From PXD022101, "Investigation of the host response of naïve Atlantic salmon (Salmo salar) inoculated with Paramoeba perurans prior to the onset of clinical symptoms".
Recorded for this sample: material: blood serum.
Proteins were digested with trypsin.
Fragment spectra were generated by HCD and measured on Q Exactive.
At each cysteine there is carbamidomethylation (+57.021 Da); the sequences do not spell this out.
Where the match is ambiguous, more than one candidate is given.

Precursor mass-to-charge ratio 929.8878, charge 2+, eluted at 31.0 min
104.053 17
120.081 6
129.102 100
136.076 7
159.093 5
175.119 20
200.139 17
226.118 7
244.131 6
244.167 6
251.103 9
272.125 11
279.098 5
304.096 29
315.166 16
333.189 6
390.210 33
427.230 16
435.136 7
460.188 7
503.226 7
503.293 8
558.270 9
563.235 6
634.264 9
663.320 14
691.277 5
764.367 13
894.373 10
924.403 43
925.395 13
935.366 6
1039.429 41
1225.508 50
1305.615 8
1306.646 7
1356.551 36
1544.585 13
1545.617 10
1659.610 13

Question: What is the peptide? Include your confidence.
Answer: AKDGMMWDCTCIGSAR
Reliability: 0.99
Other possibilities: none found

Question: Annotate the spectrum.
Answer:
1225.508 → y10
924.403 → y8
1039.429 → y9
1356.551 → y11
390.210 → y4
304.096 → internal-DGM
175.119 → y1
200.139 → b2
104.053 → M immonium
315.166 → b3
663.320 → y6
764.367 → y7
1659.610 → y14
1544.585 → y13
894.373 → y15^2
634.264 → b6
503.293 → y5
503.226 → b5
435.136 → internal-DGMM
935.366 → b8
333.189 → y3
244.131 → internal-KD
159.093 → W immonium

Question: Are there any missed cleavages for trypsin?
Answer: 1; cleavage was missed after K2.